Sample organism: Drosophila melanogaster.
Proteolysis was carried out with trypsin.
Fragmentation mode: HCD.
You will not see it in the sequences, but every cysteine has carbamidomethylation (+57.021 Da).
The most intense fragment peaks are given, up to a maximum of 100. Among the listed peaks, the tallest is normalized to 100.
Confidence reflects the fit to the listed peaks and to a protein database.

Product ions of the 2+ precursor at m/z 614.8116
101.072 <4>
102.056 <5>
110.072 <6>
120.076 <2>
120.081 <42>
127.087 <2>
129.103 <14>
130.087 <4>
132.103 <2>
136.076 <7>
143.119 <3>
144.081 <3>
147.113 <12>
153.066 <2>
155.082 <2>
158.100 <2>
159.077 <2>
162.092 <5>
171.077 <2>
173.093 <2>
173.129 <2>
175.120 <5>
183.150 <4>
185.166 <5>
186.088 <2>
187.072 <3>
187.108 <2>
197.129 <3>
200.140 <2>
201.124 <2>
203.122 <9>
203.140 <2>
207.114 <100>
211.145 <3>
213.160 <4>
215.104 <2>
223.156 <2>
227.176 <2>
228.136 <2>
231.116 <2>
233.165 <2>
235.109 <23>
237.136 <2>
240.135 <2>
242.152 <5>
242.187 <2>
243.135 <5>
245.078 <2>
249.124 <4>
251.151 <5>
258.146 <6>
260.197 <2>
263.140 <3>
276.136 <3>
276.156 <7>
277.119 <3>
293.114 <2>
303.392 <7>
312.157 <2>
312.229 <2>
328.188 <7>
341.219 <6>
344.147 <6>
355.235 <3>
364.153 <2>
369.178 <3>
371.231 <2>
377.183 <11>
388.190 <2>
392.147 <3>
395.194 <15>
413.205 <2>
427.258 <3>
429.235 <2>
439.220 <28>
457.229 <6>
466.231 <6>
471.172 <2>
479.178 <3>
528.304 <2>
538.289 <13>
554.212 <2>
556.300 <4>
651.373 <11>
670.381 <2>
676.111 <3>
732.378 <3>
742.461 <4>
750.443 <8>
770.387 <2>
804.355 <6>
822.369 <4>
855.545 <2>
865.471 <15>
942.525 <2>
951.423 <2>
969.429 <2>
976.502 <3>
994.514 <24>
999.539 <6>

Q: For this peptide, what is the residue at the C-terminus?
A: Lysine, written K.

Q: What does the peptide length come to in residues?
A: The peptide is 10 residues long.

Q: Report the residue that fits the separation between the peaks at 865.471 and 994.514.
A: The gap equals 129.043 and corresponds to glutamate (E), which has a residue mass of 129.043.

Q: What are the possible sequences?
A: SFEDVLVYEK (99%)

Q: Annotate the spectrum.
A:
102.056 E immonium
120.081 F immonium
129.103 y1-H2O
130.087 y1-NH3
136.076 Y immonium
147.113 y1
185.166 internal VL-CO
187.108 internal DV-CO
207.114 a2
213.160 internal VL
215.104 internal DV
235.109 b2
245.078 internal ED
249.124 internal FE-CO
258.146 y2-H2O
263.140 internal VY
276.156 y2
277.119 internal FE
293.114 internal YE
312.229 internal VLV
328.188 internal DVL
344.147 internal EDV
364.153 b3
392.147 internal FED
427.258 internal DVLV
439.220 y3
457.229 internal EDVL
479.178 b4
538.289 y4
651.373 y5
750.443 y6
865.471 y7
976.502 y8-H2O
994.514 y8

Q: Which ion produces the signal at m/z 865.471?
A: m/z 865.471 represents y7, namely the last 7 residues (DVLVYEK), charge 1+.

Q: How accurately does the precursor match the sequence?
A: Against the calculated m/z of 614.8084, the error is +5.1 ppm.